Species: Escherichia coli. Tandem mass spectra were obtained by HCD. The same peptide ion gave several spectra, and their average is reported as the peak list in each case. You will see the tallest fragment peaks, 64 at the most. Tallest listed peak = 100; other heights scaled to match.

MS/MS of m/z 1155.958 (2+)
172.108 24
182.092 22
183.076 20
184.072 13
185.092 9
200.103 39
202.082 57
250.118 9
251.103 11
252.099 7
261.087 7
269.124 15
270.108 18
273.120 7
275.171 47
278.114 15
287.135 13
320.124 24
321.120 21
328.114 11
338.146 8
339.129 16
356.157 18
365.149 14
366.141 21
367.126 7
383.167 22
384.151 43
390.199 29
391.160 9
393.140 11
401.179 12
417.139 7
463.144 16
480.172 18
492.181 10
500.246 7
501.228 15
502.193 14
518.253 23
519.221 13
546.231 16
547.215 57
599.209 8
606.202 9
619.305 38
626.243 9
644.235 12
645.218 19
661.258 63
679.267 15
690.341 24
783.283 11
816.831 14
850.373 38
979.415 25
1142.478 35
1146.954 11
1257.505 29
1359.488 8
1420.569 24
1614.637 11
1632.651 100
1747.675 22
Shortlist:
1. QASNYDPDYDYEC[Carbamidomethyl]ATQDGAK (prob. 99%)
Modifications: carbamidomethylation on C13
Share of listed intensity explained: 78%
Bond coverage: 15 of 19
Residues the ladder does not order: Q1-A2, P7-D8, G18-K20
What each peak is: 172.108 a2, 182.092 b2-H2O, 183.076 b2-NH3, 184.072 int(SN-H2O), 200.103 b2, 202.082 int(SN), 250.118 int(NY-CO), 269.124 b3-H2O, 270.108 b3-NH3, 273.120 int(ASN), 275.171 y3, 278.114 int(NY), 287.135 b3, 328.114 int(DPD), 365.149 int(SNY), 383.167 b4-H2O, 384.151 b4-NH3, 390.199 y4, 393.140 int(NYD), 401.179 b4, 480.172 int(SNYD), 500.246 y5-H2O, 501.228 y5-NH3, 518.253 y5, 546.231 b5-H2O, 547.215 b5-NH3, 619.305 y6, 661.258 b6-H2O, 679.267 b6, 690.341 y7, 783.283 int(PDYDYE), 816.831 y14 2+, 850.373 y8, 979.415 y9, 1142.478 y10, 1146.954 precursor-H2O 2+, 1257.505 y11, 1420.569 y12, 1614.637 y14-H2O, 1632.651 y14, 1747.675 y15